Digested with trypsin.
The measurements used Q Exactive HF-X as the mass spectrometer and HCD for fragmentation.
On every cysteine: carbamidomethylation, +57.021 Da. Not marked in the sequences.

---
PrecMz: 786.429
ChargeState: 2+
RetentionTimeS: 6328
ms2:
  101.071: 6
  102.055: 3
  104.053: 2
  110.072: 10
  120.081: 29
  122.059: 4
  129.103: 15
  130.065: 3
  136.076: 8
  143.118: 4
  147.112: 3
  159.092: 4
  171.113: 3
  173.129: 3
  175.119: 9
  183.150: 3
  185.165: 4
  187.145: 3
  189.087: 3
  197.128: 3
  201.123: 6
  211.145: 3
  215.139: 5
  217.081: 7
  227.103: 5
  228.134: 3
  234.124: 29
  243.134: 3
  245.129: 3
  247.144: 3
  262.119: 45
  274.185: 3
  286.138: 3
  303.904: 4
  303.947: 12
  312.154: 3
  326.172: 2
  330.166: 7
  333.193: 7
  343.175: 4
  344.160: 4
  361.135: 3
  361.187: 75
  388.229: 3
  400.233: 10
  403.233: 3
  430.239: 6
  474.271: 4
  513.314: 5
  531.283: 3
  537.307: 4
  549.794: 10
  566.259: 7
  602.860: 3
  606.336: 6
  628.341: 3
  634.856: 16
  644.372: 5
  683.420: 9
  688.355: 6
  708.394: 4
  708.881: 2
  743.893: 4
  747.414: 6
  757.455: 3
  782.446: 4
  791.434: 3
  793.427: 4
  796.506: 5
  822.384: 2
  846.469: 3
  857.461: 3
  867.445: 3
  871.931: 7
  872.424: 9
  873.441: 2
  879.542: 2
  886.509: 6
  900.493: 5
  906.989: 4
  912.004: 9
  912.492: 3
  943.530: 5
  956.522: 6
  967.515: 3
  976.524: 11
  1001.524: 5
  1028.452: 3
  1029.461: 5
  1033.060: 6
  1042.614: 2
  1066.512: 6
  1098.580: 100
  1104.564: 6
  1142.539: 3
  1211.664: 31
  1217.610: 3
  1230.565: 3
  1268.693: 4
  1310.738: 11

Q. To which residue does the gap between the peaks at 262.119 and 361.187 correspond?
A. Delta = 99.068; match: valine (V) (residue mass 99.068).

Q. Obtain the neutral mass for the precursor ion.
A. It is 1570.843 Da, since (m/z − 1.00728) × 2 gives that value.

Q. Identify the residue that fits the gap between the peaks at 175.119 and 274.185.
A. The peaks are 99.066 apart, matching valine (V) with residue mass 99.068.

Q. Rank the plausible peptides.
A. NFVLPDEIIQEVR
ID confidence: confident
Alternatives: none in contention

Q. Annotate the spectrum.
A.
Q immonium 101.071
E immonium 102.055
F immonium 120.081
y1 175.119
internal LP-CO 183.150
internal LP 211.145
internal EI-CO 215.139
a2 234.124
internal EI 243.134
internal FV 247.144
b2 262.119
y2 274.185
internal LPD 326.172
a3 333.193
b3-H2O 343.175
b3-NH3 344.160
b3 361.187
y3 403.233
b4 474.271
y9²⁺ 549.794
y10²⁺ 606.336
y5 644.372
y6 757.455
y8 1001.524
y9 1098.580
y10 1211.664
y11 1310.738

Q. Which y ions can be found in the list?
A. y1, y2, y3, y5, y6, y8, y9, y10 and y11.

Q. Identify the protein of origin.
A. MRG/MORF4L-binding protein (Mrgbp, Q9DAT2), residues 104 to 116.